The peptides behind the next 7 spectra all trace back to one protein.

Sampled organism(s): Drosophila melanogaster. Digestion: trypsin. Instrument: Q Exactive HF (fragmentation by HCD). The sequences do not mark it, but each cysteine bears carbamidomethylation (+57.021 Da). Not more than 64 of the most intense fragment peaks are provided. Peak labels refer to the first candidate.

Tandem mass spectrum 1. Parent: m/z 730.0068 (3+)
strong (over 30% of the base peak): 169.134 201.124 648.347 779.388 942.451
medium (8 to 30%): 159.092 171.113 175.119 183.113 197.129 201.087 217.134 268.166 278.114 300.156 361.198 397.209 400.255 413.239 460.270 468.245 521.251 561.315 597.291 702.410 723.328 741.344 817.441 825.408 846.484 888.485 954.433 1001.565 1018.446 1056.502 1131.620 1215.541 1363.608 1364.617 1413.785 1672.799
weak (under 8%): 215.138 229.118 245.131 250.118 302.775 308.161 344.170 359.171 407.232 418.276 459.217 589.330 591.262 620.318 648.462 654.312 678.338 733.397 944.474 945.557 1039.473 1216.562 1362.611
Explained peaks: {"imm. W": 159.092, "internal-VP-CO": 169.134, "internal-VA": 171.113, "y1": 175.119, "internal-VP": 197.129, "internal-AE": 201.087, "a2": 201.124, "b2": 229.118, "internal-YN-CO": 250.118, "internal-PVA": 268.166, "internal-YN": 278.114, "internal-VAE": 300.156, "b3-H2O": 308.161, "y2-NH3": 344.170, "y2": 361.198, "internal-PVAE": 397.209, "b4-H2O": 407.232, "y3": 460.270, "internal-PVAEA": 468.245, "y4": 561.315, "internal-PVAEAE": 597.291, "y5": 648.347, "y6": 779.388, "b8": 825.408, "y7": 942.451, "y8-NH3": 1039.473, "y8": 1056.502, "y11": 1363.608, "y11 iso1": 1364.617}
Candidate sequences:
* EVPVAEAEGSYNYMSTVWR: confident

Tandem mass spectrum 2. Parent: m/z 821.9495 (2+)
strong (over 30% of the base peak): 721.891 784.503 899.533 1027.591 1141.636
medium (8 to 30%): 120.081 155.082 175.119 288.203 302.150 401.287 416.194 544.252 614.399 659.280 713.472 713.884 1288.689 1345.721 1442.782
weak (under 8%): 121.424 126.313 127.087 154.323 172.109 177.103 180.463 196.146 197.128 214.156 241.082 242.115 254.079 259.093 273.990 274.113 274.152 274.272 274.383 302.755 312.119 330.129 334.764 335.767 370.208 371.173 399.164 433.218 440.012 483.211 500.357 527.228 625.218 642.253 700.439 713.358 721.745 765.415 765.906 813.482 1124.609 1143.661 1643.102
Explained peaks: {"imm. F": 120.081, "internal-PG-CO": 127.087, "internal-PG": 155.082, "y1": 175.119, "internal-SPG": 242.115, "y2": 288.203, "internal-PGF": 302.150, "y3": 401.287, "internal-PGFN": 416.194, "y4": 500.357, "internal-PGFNQ": 544.252, "y5": 614.399, "internal-PGFNQD": 659.280, "y6": 713.472, "y13 2+": 721.891, "y14 2+": 765.415, "y7": 784.503, "y8": 899.533, "y9": 1027.591, "y10-NH3": 1124.609, "y10": 1141.636, "y11": 1288.689, "y12": 1345.721, "y13": 1442.782}
Candidate sequences:
* LSPGFNQDAVNVILR: confident

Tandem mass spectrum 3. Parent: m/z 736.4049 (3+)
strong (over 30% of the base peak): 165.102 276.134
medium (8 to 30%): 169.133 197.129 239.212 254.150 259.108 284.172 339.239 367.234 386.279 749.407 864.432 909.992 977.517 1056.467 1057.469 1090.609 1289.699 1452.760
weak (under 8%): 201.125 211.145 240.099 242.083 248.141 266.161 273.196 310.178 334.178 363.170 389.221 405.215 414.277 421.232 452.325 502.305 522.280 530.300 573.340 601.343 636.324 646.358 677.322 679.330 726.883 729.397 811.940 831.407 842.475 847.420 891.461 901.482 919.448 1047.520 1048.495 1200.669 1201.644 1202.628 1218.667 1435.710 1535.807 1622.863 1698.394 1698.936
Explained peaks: {"internal-PV-CO": 169.133, "internal-PV": 197.129, "internal-IP": 211.145, "a2": 248.141, "internal-PVG": 254.150, "b2-NH3": 259.108, "y2-H2O": 266.161, "b2": 276.134, "y2": 284.172, "internal-GIY": 334.178, "internal-YAQ": 363.170, "internal-IPVG": 367.234, "b3": 389.221, "internal-GIYA": 405.215, "y3": 421.232, "y4": 522.280, "internal-PVGIY": 530.300, "y5": 636.324, "y12 2+": 726.883, "y6": 749.407, "y14 2+": 811.940, "y7": 864.432, "b8-NH3": 901.482, "y16 2+": 909.992, "y8": 977.517, "y9": 1090.609, "y10-NH3": 1201.644, "y10": 1218.667, "y11": 1289.699, "y12": 1452.760, "y14": 1622.863}
Candidate sequences:
* FQIPVGIYAQLIDLNTHHK: confident

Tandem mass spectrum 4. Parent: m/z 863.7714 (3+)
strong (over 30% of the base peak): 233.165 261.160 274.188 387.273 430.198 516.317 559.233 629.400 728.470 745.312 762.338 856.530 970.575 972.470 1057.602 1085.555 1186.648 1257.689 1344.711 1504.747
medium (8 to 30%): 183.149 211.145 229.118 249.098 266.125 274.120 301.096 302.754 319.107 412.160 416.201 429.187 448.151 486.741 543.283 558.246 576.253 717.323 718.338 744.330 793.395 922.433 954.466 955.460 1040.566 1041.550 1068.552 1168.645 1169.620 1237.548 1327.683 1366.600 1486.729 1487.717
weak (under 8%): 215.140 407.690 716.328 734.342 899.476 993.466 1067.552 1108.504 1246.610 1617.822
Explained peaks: {"internal-PL-CO": 183.149, "internal-PL": 211.145, "b2-NH3": 249.098, "b2": 266.125, "internal-IC": 274.120, "y2": 274.188, "internal-CSA-H2O": 301.096, "internal-CSA": 319.107, "y3": 387.273, "b3-NH3": 412.160, "b3": 429.187, "b6 2+": 430.198, "internal-CSAE": 448.151, "b7 2+": 486.741, "y4": 516.317, "b8 2+": 543.283, "b4-H2O": 558.246, "b4-NH3": 559.233, "b4": 576.253, "y5": 629.400, "y6": 728.470, "a5": 734.342, "b5-H2O": 744.330, "b5-NH3": 745.312, "b5": 762.338, "y7": 856.530, "b7-H2O": 954.466, "b7-NH3": 955.460, "y8": 970.575, "b7": 972.470, "y9-NH3": 1040.566, "y9": 1057.602, "b8-H2O": 1067.552, "b8": 1085.555, "y10-H2O": 1168.645, "y10-NH3": 1169.620, "y10": 1186.648, "y11": 1257.689, "y12-NH3": 1327.683, "y12": 1344.711, "y13-H2O": 1486.729, "y13-NH3": 1487.717, "y13": 1504.747, "y14": 1617.822}
Candidate sequences:
* QHYFWPLICSAESNQVLEIVR: confident
Another precursor seems to contribute: FLVEEDAEAMMAELK, charge 2, m/z 863.40; its peaks: b2 261.160, y7 793.395, y8 922.433, y10 1108.504, y11 1237.548

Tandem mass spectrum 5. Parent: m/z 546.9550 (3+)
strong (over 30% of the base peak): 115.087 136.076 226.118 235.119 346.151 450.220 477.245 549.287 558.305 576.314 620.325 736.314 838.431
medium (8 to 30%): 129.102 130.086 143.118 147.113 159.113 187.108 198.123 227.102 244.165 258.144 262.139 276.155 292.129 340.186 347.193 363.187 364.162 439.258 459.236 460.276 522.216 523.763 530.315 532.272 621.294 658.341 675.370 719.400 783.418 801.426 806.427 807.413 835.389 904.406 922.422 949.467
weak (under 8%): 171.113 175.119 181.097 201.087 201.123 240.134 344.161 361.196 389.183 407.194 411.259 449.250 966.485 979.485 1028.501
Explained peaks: {"y1-H2O": 129.102, "y1-NH3": 130.086, "imm. Y": 136.076, "y1": 147.113, "internal-PQ-CO": 198.123, "internal-AE": 201.087, "internal-SL": 201.123, "internal-PQ": 226.118, "internal-PE": 227.102, "b2": 235.119, "y2-H2O": 258.144, "y2": 276.155, "internal-QY": 292.129, "internal-PEL": 340.186, "b3-H2O": 346.151, "y3": 347.193, "b3": 364.162, "internal-PQY": 389.183, "internal-PELV": 439.258, "a4": 449.250, "b4-H2O": 459.236, "y4": 460.276, "b4": 477.245, "y9-NH3 2+": 523.763, "y9 2+": 532.272, "b5-H2O": 558.305, "b5": 576.314, "y6-NH3": 658.341, "y6": 675.370, "b7-H2O": 783.418, "b7": 801.426, "y7": 838.431, "y8-NH3": 949.467, "y8": 966.485}
Candidate sequences:
* HPELVPQYQSLAEK: confident
Another precursor seems to contribute: KYDDVDVSVAVSTDK, charge 3, m/z 547.61; its peaks: y2 262.139, y3 363.187, b3 407.194, y4 450.220, b4 522.216, y5 549.287, y6 620.325, b6 736.314, y8 806.427, b7 835.389

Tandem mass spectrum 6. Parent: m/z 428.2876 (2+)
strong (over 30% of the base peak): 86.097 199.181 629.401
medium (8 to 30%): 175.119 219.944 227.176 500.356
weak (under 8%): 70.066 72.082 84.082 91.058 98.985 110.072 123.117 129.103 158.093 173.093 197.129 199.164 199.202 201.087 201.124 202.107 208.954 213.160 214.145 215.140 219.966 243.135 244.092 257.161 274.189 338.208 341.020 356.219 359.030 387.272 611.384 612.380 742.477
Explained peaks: {"imm. V": 72.082, "imm. L/I": 86.097, "y1-NH3": 158.093, "y1": 175.119, "a2": 199.181, "internal-LV": 213.160, "internal-IE-CO": 215.140, "b2": 227.176, "internal-IE": 243.135, "y2-NH3": 257.161, "y2": 274.189, "b3-H2O": 338.208, "b3": 356.219, "y3": 387.272, "y4": 500.356, "y5-H2O": 611.384, "y5": 629.401}
Candidate sequences:
* LIELLVR: confident

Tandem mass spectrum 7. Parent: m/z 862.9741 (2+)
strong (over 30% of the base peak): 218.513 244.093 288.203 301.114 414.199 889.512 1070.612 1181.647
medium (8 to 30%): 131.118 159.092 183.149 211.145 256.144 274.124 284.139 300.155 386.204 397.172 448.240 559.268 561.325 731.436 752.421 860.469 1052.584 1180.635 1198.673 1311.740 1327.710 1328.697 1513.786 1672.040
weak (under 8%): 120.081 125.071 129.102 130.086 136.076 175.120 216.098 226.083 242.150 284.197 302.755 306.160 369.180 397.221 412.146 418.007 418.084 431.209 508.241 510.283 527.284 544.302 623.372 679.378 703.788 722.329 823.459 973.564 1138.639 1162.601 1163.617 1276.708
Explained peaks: {"y1-H2O": 129.102, "y1-NH3": 130.086, "internal-PL-CO": 183.149, "internal-PL": 211.145, "a2": 216.098, "b2-H2O": 226.083, "internal-LQ": 242.150, "b2": 244.093, "internal-GLL": 284.197, "internal-EGL": 300.155, "b3": 301.114, "a4": 386.204, "b4-NH3": 397.172, "b4": 414.199, "y4-NH3": 431.209, "y4": 448.240, "b5": 527.284, "y5-NH3": 544.302, "y5": 561.325, "y7": 731.436, "y8": 860.469, "y9": 973.564, "y10": 1070.612, "y11-NH3": 1181.647, "y11": 1198.673, "y12": 1311.740}
Candidate sequences:
* NEGLLQPLEGLIEATK: confident

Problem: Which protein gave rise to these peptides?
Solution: Leucine-rich PPR motif-containing protein, mitochondrial (bsf, Q9VJ86).

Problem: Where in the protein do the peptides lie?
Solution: LSPGFNQDAVNVILR (308-322), QHYFWPLICSAESNQVLEIVR (419-439), FQIPVGIYAQLIDLNTHHK (706-724), EVPVAEAEGSYNYMSTVWR (776-794), NEGLLQPLEGLIEATK (935-950), LIELLVR (1108-1114), HPELVPQYQSLAEK (1226-1239).

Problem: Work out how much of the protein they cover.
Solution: 111/1412 residues (8%).